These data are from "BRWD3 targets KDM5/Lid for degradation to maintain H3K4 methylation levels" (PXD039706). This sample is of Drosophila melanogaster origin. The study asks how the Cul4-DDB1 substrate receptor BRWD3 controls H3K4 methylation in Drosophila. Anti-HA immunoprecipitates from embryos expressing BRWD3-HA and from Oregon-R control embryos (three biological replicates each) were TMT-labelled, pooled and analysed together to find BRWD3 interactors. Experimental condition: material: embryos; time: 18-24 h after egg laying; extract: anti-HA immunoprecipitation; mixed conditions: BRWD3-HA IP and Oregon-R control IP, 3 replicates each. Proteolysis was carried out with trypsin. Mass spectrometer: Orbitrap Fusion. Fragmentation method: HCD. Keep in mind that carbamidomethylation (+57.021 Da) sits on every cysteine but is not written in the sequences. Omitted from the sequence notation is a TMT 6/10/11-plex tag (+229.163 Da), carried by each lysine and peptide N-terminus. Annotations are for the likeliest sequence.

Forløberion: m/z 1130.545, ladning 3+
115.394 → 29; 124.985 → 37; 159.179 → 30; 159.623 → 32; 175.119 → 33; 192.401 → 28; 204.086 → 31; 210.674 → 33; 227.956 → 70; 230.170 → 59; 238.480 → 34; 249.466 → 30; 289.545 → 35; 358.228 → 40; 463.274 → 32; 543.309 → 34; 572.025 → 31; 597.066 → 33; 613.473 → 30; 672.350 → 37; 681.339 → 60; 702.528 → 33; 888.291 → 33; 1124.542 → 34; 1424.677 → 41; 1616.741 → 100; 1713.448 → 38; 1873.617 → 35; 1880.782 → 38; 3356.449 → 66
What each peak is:
y1	175.119
b1	358.228
b3	543.309
b4	672.350
p-H2O+++	1124.542
whole tag	230.170
Likeliest peptide: QGQEGGYQQRPPGQQPNQTQSQGQYQSR, 0.60; or anything else, 0.40